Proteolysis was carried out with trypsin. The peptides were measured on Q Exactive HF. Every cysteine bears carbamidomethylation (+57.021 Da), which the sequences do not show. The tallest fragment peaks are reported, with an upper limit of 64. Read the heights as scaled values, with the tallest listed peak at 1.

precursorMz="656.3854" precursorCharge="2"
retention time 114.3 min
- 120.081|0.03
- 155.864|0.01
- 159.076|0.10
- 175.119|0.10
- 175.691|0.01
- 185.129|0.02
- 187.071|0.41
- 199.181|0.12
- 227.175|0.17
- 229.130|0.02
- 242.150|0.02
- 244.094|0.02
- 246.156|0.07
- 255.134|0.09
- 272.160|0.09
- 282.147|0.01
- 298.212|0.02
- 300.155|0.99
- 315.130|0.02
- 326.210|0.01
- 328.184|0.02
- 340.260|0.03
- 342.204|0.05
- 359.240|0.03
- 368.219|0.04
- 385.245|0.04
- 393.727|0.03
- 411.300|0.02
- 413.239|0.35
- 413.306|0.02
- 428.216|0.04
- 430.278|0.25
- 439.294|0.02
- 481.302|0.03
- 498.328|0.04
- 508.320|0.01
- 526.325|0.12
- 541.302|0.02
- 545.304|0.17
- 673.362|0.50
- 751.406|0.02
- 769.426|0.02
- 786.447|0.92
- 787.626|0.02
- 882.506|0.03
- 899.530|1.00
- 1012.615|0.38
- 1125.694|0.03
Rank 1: DAIVQAELLIAR
Estimated probability: 0.90
Molecular formula: C58H102N16O18
Mass error: +0.3 ppm
Share of listed intensity explained: 36%
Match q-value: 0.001
Residues whose order the peaks leave open: D1-A2, V4-L9
Ions assigned:
- a2, 159.08
- y1, 175.12
- b2, 187.07
- y2-NH3, 229.13
- y2, 246.16
- a3, 272.16
- b3-H2O, 282.15
- LIA internal, 298.21
- b3, 300.16
- LLI internal, 340.26
- y3, 359.24
- LLIA internal, 411.30
- VQAE internal, 428.22
- y9, 1012.62
- y10, 1125.69